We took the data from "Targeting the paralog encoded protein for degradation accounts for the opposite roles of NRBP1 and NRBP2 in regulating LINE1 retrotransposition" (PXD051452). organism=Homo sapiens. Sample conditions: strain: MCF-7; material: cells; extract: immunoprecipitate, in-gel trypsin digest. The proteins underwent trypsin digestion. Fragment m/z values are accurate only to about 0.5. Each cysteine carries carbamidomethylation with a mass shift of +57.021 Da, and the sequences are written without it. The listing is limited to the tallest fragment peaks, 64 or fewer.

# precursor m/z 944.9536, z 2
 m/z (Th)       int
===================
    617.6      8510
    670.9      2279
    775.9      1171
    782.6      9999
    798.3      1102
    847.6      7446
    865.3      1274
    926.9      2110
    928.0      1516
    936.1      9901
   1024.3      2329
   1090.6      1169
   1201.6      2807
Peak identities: [(617.6, "y5"), (847.6, "y7"), (936.1, "p-H2O++"), (1024.3, "b9-H2O"), (1090.6, "y9"), (1201.6, "y10-NH3")]
Best match: ESQNPDQKDETNSIKR [0.90]
Modifications: none
Explained intensity: 62%
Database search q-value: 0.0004
Protein match: MAX gene-associated protein (MGA, Q8IWI9)
Position in protein: 1971-1986
Neutral mass: 1887.893 Da
Order not fixed by the main ion series: E1-Q7, K8-D9, E10-T11, N12-R16